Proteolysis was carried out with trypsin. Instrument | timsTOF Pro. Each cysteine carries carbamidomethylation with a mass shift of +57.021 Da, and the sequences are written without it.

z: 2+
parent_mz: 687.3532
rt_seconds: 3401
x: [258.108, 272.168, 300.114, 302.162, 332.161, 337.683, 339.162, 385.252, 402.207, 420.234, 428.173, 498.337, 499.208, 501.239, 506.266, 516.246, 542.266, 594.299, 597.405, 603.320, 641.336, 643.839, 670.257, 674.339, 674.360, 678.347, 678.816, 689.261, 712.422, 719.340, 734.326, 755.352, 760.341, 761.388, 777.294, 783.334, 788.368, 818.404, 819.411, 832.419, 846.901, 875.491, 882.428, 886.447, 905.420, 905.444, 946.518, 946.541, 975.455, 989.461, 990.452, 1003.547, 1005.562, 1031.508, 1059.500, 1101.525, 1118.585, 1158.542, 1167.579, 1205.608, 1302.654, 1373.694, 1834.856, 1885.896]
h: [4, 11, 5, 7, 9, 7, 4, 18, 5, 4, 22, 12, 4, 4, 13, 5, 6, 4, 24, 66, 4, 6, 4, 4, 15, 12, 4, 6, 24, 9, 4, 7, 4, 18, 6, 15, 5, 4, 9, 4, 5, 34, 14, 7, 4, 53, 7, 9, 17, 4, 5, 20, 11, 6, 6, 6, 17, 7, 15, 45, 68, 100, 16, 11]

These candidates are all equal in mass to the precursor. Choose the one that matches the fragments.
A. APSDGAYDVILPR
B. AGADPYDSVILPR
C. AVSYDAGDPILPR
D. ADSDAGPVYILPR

A, that is, APSDGAYDVILPR. Compare the matched b and y ions: 16 for A, 7 for B, 5 for C and 5 for D.

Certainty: near certain
Identified fragments: y(2) at 272.17; y(3) at 385.25; y(4) at 498.34; y(5) at 597.41; y(6) at 712.42; y(7) at 875.49; y(8) at 946.54; y(9) at 1003.55; y(10) at 1118.59; y(11) at 1205.61; y(11)^2 at 603.32; y(12) at 1302.65; b(5) at 428.17; b(6) at 499.21; b(8) at 777.29; b(10) at 989.46; y(11)-H2O^2 at 594.30; parent-H2O^2 at 678.35; parent at 1373.69
Another precursor seems to contribute: LDAAM[+15.9949]AGHIYVSGSAPSFPR [z=3] - y(4) at 506.27; y(6) at 674.36; y(7) at 761.39; b(8) at 783.33; y(8) at 818.40; y(9) at 905.44